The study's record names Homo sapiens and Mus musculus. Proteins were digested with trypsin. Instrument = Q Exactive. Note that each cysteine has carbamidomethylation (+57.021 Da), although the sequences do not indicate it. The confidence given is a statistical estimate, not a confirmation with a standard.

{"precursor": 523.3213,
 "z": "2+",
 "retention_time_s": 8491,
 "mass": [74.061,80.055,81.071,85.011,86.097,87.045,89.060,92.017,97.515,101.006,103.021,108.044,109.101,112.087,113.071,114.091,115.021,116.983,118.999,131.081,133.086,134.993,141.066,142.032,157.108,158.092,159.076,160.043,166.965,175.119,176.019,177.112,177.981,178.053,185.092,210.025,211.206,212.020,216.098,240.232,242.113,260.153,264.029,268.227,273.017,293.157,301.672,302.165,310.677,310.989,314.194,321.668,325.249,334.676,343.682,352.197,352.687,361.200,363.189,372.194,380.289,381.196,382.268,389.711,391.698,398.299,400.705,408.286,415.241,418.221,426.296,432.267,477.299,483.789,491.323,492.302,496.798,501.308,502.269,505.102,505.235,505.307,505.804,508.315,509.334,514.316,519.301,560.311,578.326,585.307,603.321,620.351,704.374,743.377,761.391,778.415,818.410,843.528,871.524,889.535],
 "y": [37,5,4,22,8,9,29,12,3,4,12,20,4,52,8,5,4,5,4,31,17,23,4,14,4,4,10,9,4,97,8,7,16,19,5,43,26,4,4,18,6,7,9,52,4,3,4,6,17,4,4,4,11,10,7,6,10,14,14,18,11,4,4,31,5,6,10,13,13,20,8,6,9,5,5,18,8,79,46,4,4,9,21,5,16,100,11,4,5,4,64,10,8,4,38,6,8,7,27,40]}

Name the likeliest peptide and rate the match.
(+210.20)-GGTTSTRR (90%)

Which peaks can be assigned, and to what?
74.061: imm. T; 112.087: imm. R-17; 131.081: int. GT-28; 141.066: int. GT-18; 157.108: y1-18; 158.092: y1-17; 159.076: int. GT; 175.119: y1; 240.232: a1; 260.153: y4(2+); 268.227: b1; 301.672: y5-18(2+); 302.165: y5-17(2+); 310.677: y5(2+); 314.194: y2-17; 325.249: b2; 352.197: y6-18(2+); 352.687: y6-17(2+); 361.200: y6(2+); 381.196: y7-17(2+); 389.711: y7(2+); 398.299: a3; 408.286: b3-18; 415.241: y3-17; 426.296: b3; 432.267: y3; 502.269: y4-17; 509.334: b4-18; 514.316: prec-18(2+); 519.301: y4; 603.321: y5-17; 620.351: y5; 704.374: y6-17; 761.391: y7-17; 778.415: y7; 843.528: a7; 871.524: b7

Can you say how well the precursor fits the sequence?
With a calculated m/z of 523.3218, the error comes to -1.0 ppm.

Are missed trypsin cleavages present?
1, located after R7.

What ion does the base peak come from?
The peak at m/z 514.316 belongs to prec-18(2+), i.e. the whole peptide after loss of water.

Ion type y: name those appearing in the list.
y1, y3, y4, y5, y6 and y7.